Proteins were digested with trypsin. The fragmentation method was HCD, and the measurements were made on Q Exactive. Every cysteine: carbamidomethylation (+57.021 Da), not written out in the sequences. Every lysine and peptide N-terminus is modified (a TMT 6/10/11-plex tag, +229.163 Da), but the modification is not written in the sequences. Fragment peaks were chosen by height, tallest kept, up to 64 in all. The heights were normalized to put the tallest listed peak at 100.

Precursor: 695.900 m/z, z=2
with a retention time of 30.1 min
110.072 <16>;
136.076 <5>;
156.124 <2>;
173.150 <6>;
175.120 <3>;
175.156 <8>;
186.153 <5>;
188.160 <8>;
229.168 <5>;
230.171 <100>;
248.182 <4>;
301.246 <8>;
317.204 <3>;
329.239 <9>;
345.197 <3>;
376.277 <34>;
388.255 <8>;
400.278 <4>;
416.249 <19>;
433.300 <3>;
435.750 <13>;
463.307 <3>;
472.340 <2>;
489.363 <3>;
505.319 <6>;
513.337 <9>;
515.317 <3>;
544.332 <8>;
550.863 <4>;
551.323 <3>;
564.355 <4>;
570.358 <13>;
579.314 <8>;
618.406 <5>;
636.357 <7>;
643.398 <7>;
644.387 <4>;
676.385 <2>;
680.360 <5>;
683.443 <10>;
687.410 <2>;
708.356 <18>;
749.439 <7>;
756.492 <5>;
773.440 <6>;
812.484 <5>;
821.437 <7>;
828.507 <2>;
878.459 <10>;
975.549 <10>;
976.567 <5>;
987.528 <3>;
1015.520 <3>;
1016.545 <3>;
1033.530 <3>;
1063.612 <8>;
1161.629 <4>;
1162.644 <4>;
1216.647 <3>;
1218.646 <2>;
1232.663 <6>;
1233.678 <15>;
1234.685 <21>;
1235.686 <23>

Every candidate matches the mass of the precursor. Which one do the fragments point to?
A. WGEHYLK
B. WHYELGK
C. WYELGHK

Option C, WYELGHK. b and y ion matches: 5 for A, 5 for B and 12 for C.

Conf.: very high, 99%
Fragment assignments:
ion	m/z
imm. H	110.072
imm. Y	136.076
cleaved tag	230.171
y1+	376.277
a1+	388.255
b1+	416.249
y2+	513.337
a2+	551.323
y3+	570.358
b2+	579.314
a3+	680.360
y4+	683.443
b3+	708.356
y5+	812.484
b4+	821.437
b5+	878.459
y6+	975.549
a6+	987.528
b6+	1015.520